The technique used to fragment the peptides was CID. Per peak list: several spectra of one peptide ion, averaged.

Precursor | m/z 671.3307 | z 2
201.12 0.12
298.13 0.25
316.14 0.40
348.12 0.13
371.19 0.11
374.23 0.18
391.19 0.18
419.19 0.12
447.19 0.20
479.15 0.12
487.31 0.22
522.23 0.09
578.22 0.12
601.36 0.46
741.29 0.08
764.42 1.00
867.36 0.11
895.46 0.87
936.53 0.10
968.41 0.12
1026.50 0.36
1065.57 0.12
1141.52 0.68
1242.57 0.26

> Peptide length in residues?
Peptide length = 11 residues.

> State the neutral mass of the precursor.
Neutral mass = 2 × (m/z − 1.00728) = 1340.647 Da.

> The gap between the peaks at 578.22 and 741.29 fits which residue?
They sit 163.07 apart, and that matches tyrosine (Y) (residue mass 163.06).

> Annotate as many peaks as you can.
374.23: y3, 487.31: y4, 601.36: y5, 764.42: y6, 895.46: y7, 1026.50: y8, 1141.52: y9, 1242.57: y10, 201.12: b2, 316.14: b3, 447.19: b4, 578.22: b5, 741.29: b6, 968.41: b8, 298.13: b3-H2O, 419.19: a4, 348.12: int TDM, 391.19: int YNL, 479.15: int TDMM, 522.23: int MYNL

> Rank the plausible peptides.
VTDMMYNLVQK, 99%

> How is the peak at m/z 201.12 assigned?
What appears at m/z 201.12 is b2, namely the first 2 residues (VT), charge 1+.

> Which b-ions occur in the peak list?
b2, b3, b4, b5, b6 and b8.

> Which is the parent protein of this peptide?
Bifunctional aspartokinase/homoserine dehydrogenase 2, chloroplastic (AKHSDH2, P49080), residues 132 to 142.